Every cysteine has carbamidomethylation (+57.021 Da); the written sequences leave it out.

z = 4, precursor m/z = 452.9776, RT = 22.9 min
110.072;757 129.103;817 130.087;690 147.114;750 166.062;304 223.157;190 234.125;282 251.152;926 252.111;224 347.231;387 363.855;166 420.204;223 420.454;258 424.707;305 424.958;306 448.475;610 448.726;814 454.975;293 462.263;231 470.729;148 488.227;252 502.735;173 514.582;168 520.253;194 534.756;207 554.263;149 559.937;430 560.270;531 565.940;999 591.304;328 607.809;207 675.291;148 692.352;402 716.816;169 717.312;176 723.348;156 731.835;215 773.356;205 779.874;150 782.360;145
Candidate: LHNTEKEQHTEDTVK (almost certain)
Calculated mass: 1807.8701 Da
Protein match: Leucine-rich repeat flightless-interacting protein 1 (LRRFIP1, Q32MZ4)
Position in protein: 318-332
Organism: Homo sapiens
Measured neutral mass: 1807.881 Da
Labelled peaks: 147.114 y1; 347.231 y3; 462.263 y4; 591.304 y5; 692.352 y6; 607.809 y10 2+; 779.874 y13 2+; 520.253 y13 3+; 565.940 y14 3+; 424.707 y14 4+; 251.152 b2; 731.835 b12 2+; 488.227 b12 3+; 782.360 b13 2+; 129.103 y1-H2O; 130.087 y1-NH3; 470.729 y8-NH3 2+; 534.756 y9-H2O 2+; 773.356 b13-H2O 2+; 223.157 a2; 448.475 precursor-H2O 4+; 448.726 precursor-NH3 4+; 252.111 int. HN; 110.072 imm. H; 424.958 y14 4+ M+1

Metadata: The sample was sourced from Homo sapiens. Fragmentation used: HCD.